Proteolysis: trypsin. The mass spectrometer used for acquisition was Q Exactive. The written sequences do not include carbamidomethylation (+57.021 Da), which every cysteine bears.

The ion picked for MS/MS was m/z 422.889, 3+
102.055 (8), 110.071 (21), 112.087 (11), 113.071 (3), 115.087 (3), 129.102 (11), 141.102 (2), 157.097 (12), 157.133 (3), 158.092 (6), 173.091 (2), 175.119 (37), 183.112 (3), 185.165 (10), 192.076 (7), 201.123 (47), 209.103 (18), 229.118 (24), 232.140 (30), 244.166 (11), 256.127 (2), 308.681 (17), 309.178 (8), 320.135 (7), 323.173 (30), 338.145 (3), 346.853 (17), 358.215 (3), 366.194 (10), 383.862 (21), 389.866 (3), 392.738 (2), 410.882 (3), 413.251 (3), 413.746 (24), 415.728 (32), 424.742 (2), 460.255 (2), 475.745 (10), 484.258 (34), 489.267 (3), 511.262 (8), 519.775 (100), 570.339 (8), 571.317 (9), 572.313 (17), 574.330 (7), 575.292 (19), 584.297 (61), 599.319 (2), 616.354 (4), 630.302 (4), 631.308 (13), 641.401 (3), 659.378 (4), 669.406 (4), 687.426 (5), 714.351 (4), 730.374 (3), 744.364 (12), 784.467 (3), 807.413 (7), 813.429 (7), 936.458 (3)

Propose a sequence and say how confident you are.
VEAHVDRVEGR (very strong, 99%)

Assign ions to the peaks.
- imm(E), 102.055
- imm(H), 110.071
- imm(R-NH3), 112.087
- y1-NH3, 158.092
- y1, 175.119
- a2, 201.123
- int(AH), 209.103
- b2, 229.118
- y2, 232.140
- y5++, 308.681
- int(EAH-H2O), 320.135
- y8+++, 323.173
- int(EAH), 338.145
- y9+++, 346.853
- y6++, 366.194
- y10+++, 389.866
- y7++, 415.728
- y4, 460.255
- y8-NH3++, 475.745
- y8++, 484.258
- y9-NH3++, 511.262
- y9++, 519.775
- y10-H2O++, 575.292
- y10++, 584.297
- y5, 616.354
- y6-NH3, 714.351
- b7, 807.413
- y7-NH3, 813.429